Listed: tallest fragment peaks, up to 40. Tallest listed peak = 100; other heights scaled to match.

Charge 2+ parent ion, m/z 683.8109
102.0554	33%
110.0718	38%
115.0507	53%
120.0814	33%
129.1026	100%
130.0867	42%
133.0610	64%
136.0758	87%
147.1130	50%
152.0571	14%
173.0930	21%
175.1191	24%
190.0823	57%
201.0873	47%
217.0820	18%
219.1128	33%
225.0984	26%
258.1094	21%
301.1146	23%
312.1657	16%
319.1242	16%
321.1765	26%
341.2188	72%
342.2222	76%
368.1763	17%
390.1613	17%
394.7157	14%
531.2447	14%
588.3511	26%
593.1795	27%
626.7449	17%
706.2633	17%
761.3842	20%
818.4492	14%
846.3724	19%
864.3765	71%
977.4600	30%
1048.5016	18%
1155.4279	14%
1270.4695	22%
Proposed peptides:
#1 TDGKEGEFIAEGGG (confidence 0.99)
Formula: C57H87N15O24
Theoretical neutral mass: 1365.6048 Da
Mass error: +1.8 ppm
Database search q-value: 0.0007
Measured neutral mass: 1365.607 Da
Cleavage: one end was not made by the enzyme
Marked peaks:
102.0554	33% Imm-E
110.0718	38% unassigned
115.0507	53% y2-H2O
120.0814	33% Imm-F
129.1026	100% unassigned
130.0867	42% unassigned
133.0610	64% y2
136.0758	87% unassigned
147.1130	50% unassigned
152.0571	14% unassigned
173.0930	21% unassigned
175.1191	24% unassigned
190.0823	57% y3
201.0873	47% unassigned
217.0820	18% b2
219.1128	33% unassigned
225.0984	26% unassigned
258.1094	21% internal-AEG
301.1146	23% y4-H2O
312.1657	16% unassigned
319.1242	16% y4
321.1765	26% unassigned
341.2188	72% unassigned
342.2222	76% unassigned
368.1763	17% unassigned
390.1613	17% y5
394.7157	14% unassigned
531.2447	14% b5
588.3511	26% unassigned
593.1795	27% unassigned
626.7449	17% unassigned
706.2633	17% unassigned
761.3842	20% unassigned
818.4492	14% unassigned
846.3724	19% b8-H2O
864.3765	71% b8
977.4600	30% b9
1048.5016	18% b10
1155.4279	14% unassigned
1270.4695	22% unassigned

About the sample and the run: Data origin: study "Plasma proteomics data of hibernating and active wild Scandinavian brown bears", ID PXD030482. The sample was taken from Ursus arctos arctos. The sample: material: blood plasma (EDTA); extract: 50K MWCO filter permeate. Proteins were cut into peptides with trypsin. Measured on Q Exactive HF (HCD).